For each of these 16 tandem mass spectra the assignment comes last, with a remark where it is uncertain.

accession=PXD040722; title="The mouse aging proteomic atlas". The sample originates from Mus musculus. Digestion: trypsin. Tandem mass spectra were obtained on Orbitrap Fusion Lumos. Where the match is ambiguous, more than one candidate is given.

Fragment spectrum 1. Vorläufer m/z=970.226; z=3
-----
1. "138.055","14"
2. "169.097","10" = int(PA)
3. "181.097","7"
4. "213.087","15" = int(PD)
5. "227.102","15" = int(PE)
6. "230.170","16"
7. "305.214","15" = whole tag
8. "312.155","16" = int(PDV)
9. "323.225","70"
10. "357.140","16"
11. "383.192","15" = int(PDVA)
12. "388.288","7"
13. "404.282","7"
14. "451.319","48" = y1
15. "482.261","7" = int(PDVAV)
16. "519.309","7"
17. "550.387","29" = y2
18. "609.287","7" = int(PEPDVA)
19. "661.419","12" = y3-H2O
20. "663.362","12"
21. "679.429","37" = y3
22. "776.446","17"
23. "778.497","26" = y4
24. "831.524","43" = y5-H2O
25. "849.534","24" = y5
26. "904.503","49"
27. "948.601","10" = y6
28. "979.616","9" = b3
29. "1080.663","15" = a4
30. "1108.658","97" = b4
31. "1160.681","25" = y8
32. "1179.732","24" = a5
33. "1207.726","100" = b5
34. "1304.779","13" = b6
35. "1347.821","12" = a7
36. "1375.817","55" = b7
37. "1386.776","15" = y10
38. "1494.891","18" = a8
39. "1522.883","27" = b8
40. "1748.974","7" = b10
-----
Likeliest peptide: [+304.2071]-NK[+304.2071]QEVPAFPEPDVAVEVK[+304.2071], firm
Bonds covered: 13 of 17; Measured neutral mass: 2907.656 Da

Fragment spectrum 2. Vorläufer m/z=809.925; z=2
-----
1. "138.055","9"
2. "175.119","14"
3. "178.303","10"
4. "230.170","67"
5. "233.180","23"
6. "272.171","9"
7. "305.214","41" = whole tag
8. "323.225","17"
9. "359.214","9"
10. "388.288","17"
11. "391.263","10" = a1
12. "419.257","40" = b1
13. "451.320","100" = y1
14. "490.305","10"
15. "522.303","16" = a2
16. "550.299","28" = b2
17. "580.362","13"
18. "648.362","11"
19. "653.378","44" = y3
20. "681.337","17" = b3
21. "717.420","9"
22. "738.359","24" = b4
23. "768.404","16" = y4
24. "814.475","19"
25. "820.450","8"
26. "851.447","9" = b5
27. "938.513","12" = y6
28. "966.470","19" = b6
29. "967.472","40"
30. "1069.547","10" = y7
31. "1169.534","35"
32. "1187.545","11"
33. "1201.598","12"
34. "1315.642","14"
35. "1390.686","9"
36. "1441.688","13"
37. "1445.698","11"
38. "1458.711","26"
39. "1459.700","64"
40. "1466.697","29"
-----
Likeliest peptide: [+304.2071]-NMMGLDSDK[+304.2071], firm
Bonds covered: 7 of 8; Measured neutral mass: 1617.835 Da

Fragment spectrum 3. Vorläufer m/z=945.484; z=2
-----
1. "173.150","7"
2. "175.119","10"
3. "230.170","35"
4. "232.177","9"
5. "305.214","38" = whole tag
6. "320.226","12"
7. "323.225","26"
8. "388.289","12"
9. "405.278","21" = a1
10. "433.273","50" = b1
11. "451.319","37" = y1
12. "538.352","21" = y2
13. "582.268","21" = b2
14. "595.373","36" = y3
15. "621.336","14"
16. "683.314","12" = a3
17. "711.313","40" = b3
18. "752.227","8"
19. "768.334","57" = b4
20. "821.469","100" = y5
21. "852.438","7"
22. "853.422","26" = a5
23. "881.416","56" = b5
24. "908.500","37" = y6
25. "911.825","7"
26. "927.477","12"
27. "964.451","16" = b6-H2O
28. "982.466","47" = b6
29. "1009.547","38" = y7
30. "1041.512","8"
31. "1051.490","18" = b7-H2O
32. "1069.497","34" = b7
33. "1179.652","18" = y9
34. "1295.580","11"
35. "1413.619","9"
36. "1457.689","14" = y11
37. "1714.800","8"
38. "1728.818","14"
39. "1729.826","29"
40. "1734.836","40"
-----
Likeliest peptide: [+304.2071]-QC[+45.9877]EGITSPEGSK[+304.2071], good
Measured neutral mass: 1888.953 Da

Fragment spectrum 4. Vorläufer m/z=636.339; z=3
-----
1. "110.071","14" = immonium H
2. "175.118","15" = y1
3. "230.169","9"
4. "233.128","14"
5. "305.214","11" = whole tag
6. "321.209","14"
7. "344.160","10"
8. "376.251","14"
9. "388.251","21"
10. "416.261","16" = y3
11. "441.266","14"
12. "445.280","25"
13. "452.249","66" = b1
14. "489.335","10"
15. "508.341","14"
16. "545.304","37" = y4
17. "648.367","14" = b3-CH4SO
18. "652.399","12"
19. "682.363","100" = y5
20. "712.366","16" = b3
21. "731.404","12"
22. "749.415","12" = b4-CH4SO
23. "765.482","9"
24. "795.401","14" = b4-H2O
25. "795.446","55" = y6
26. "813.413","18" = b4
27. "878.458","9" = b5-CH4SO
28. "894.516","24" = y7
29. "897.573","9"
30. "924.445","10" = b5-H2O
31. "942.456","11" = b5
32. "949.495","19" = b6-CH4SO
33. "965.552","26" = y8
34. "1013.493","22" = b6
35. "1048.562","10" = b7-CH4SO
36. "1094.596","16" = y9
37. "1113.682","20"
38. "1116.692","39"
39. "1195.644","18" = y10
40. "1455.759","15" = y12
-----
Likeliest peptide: [+304.2071]-M[+15.9949]PYTEAVIHEIQR, firm
Bonds covered: 10 of 12; Measured neutral mass: 1905.995 Da

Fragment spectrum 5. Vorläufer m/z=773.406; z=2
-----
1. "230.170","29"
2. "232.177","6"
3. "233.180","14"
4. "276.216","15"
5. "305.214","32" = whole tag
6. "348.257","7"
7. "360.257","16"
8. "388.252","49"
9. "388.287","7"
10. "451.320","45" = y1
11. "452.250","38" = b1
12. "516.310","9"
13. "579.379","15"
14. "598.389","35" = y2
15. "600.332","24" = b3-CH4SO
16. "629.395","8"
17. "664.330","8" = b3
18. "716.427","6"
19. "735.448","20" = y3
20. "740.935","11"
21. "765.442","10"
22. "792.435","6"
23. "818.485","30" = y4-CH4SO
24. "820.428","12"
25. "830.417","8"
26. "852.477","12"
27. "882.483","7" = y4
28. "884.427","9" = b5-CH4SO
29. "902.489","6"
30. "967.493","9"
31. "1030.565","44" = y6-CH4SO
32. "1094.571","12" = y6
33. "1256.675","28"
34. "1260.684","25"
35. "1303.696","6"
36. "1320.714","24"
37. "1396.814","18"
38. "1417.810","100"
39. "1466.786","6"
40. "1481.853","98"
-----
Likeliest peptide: [+304.2071]-M[+15.9949]PDM[+15.9949]HFK[+304.2071], firm
Bonds covered: 5 of 6; Measured neutral mass: 1544.797 Da

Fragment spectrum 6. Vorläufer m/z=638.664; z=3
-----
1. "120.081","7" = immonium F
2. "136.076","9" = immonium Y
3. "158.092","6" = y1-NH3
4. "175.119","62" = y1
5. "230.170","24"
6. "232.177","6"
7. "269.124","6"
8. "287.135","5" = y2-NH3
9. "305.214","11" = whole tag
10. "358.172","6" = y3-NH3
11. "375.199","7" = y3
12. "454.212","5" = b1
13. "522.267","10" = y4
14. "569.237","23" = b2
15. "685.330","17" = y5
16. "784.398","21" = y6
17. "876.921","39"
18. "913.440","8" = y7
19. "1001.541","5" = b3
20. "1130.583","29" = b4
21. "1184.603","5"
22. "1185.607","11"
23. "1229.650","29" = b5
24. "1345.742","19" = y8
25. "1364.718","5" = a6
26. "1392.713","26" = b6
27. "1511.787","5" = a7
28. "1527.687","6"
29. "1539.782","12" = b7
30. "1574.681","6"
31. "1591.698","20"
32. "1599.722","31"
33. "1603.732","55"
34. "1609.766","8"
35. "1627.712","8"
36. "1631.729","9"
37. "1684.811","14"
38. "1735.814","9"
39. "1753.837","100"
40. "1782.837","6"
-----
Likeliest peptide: [+304.2071]-C[+45.9877]DK[+304.2071]EVYFAER, good
Measured neutral mass: 1912.970 Da

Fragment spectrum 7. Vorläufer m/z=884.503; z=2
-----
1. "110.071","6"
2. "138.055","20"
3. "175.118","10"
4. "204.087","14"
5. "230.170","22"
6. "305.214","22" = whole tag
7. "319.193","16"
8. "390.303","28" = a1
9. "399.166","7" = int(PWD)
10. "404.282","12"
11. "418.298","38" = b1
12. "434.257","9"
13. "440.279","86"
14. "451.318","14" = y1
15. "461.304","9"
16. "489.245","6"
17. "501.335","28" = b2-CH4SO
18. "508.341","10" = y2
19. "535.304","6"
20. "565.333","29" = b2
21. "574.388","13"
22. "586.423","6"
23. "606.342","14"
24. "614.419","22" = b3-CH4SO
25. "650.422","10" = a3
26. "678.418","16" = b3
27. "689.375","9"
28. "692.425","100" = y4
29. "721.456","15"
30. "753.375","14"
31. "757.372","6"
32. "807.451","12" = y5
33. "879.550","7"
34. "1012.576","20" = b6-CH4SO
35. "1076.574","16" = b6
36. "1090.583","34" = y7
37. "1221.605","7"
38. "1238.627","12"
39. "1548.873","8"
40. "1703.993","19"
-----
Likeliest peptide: [+304.2071]-IM[+15.9949]LPWDPSGK[+304.2071], firm
Bonds covered: 7 of 9; Measured neutral mass: 1766.991 Da

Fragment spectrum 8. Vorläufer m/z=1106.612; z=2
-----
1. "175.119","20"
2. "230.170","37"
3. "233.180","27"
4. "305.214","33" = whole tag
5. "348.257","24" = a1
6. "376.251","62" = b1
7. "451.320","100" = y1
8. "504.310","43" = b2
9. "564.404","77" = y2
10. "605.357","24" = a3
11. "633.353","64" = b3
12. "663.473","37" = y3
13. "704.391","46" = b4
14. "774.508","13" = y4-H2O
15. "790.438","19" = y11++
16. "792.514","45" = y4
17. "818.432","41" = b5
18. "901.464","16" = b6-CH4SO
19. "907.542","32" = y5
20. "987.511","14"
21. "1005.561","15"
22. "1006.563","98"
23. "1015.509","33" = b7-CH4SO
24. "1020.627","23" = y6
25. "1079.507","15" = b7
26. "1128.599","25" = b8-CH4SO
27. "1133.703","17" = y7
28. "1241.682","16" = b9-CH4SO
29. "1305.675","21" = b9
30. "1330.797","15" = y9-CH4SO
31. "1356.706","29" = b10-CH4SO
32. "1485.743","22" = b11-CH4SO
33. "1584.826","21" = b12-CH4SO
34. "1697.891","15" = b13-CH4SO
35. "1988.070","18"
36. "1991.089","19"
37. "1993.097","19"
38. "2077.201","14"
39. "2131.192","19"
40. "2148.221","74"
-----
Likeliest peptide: [+304.2071]-AQEANM[+15.9949]NLLDEVLK[+304.2071], firm
Bonds covered: 12 of 13; Measured neutral mass: 2211.209 Da

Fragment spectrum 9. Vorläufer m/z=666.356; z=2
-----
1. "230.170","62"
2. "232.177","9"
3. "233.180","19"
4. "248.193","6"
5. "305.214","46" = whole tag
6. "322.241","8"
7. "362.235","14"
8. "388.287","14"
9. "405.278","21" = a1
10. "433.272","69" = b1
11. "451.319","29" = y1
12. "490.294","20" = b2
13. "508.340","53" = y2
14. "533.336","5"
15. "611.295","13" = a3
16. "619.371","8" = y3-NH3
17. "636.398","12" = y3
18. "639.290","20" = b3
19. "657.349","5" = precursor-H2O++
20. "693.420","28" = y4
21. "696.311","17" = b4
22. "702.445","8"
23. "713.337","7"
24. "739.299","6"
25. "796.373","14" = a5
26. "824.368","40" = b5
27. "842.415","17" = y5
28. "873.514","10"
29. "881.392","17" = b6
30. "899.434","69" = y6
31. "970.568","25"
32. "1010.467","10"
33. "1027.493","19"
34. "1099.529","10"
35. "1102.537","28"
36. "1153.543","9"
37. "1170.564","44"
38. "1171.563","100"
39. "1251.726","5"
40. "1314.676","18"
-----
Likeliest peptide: [+304.2071]-QGC[+45.9877]GQGK[+304.2071], good
Measured neutral mass: 1330.697 Da

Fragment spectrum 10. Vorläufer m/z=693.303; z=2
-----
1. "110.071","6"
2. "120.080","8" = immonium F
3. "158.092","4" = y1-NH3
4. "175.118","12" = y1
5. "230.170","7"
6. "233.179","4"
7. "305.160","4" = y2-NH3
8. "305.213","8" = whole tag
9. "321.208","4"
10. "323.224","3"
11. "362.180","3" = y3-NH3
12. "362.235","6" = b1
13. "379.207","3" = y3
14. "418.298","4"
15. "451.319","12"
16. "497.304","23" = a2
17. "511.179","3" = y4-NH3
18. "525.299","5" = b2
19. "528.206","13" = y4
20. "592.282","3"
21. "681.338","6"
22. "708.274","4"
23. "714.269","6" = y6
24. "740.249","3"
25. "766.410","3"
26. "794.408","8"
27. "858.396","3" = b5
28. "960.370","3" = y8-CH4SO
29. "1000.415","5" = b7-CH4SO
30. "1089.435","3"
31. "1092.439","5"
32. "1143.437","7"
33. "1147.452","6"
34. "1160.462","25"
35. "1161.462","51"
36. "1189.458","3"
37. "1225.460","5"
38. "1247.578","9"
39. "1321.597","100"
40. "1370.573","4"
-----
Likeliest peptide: [+304.2071]-GYM[+15.9949]GEC[+45.9877]GFR, good
Measured neutral mass: 1384.591 Da

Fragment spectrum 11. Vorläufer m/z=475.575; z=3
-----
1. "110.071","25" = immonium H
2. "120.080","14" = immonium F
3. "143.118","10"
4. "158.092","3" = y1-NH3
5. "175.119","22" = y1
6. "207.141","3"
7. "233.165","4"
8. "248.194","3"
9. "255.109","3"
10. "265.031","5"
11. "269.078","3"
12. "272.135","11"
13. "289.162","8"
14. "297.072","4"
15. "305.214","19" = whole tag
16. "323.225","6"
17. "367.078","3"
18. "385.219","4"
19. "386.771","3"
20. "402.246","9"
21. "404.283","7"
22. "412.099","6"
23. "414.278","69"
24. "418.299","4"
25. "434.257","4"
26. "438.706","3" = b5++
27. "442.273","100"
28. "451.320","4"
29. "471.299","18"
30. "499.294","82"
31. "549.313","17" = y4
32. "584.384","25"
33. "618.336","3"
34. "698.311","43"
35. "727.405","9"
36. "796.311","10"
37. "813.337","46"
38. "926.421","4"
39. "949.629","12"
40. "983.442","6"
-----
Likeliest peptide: [+304.2071]-GEC[+45.9877]HVNFIR, fair; or [+304.2071]-GEC[+45.9877]HVFNIR, speculative
The peaks leave doubt about the order of one residue pair.
Measured neutral mass: 1423.703 Da

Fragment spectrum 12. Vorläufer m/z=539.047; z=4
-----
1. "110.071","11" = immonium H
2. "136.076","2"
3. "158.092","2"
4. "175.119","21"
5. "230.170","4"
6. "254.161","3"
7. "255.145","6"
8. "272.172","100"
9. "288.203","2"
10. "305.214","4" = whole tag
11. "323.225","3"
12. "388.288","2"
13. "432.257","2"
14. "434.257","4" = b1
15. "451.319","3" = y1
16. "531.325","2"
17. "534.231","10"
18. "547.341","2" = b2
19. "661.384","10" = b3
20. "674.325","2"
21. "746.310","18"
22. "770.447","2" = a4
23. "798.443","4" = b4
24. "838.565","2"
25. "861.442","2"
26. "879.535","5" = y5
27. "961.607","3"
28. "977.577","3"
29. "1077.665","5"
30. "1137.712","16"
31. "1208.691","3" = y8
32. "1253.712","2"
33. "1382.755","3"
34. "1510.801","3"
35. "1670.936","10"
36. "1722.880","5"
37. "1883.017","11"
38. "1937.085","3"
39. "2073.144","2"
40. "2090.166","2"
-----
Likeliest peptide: [+304.2071]-ELNHM[+15.9949]LTDTGNRK[+304.2071], good
Bonds covered: 7 of 12; Measured neutral mass: 2152.159 Da

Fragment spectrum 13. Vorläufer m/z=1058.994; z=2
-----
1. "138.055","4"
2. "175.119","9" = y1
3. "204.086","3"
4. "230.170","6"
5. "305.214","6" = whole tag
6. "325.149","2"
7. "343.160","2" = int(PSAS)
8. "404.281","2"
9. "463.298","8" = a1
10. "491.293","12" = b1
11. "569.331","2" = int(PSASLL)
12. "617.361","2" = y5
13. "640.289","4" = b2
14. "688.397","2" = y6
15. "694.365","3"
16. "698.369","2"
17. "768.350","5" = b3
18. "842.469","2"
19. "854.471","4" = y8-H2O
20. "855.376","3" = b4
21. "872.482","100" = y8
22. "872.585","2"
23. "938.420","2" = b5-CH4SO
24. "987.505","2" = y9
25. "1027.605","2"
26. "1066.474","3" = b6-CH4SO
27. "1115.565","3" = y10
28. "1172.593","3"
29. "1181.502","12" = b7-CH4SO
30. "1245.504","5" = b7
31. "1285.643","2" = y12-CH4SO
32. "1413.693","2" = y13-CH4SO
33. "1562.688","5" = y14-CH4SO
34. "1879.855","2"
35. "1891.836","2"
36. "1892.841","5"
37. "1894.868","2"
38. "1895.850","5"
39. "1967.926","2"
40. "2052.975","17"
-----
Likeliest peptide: [+304.2071]-WC[+45.9877]QSM[+15.9949]QDPSASLLER, good
Measured neutral mass: 2115.973 Da

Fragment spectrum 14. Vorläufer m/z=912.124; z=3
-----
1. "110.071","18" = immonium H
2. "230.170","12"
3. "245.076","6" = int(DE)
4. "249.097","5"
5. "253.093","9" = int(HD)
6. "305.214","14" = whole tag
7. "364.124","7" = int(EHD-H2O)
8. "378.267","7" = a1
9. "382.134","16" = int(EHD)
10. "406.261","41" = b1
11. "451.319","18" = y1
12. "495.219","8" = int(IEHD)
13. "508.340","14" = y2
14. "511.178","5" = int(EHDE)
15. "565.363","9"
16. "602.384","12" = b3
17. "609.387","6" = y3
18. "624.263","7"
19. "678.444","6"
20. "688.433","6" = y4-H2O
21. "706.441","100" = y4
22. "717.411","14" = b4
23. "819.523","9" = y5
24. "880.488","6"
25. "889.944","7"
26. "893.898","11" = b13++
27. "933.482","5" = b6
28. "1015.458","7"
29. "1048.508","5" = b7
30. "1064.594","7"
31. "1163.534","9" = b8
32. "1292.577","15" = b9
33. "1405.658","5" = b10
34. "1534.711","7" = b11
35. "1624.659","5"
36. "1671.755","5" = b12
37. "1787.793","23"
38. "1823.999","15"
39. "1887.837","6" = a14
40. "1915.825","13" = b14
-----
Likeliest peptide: [+304.2071]-TPVDESDDEIEHDEIPTGK[+304.2071], firm
Bonds covered: 16 of 18; Measured neutral mass: 2733.350 Da

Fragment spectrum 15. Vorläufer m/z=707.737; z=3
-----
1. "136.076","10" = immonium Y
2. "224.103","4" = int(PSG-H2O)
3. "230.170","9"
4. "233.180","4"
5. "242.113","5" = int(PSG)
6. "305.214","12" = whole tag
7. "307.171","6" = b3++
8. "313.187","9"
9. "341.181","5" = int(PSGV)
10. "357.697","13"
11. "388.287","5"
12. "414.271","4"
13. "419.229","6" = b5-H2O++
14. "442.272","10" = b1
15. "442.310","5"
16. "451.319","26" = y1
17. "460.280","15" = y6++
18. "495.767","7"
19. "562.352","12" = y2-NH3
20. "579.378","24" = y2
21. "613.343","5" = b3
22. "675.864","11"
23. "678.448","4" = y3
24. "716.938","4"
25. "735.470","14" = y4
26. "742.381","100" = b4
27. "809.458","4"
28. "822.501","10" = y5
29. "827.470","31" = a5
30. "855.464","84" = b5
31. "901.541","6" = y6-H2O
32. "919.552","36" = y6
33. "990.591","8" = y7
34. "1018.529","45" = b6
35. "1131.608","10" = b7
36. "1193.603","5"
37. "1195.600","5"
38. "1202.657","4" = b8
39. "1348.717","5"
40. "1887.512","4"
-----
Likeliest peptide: [+304.2071]-HGNEIYIAPSGVQK[+304.2071], firm
Bonds covered: 12 of 13; Measured neutral mass: 2120.189 Da

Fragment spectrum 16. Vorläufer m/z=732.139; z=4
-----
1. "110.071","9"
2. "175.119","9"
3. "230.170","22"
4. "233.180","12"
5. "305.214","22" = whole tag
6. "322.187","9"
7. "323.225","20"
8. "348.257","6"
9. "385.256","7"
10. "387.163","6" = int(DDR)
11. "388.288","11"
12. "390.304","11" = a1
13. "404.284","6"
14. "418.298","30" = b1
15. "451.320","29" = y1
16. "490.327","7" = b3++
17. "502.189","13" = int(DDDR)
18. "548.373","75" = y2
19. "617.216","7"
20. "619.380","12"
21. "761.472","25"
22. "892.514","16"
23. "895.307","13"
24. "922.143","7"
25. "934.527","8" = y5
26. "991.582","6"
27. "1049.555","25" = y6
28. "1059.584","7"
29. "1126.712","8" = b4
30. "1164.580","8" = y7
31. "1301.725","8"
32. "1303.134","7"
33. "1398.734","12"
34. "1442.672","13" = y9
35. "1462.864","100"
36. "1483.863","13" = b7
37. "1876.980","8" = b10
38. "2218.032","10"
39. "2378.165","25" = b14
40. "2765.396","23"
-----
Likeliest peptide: [+304.2071]-LK[+304.2071]EFLEDYDDDRDDPK[+304.2071], firm
Bonds covered: 9 of 15; Measured neutral mass: 2924.527 Da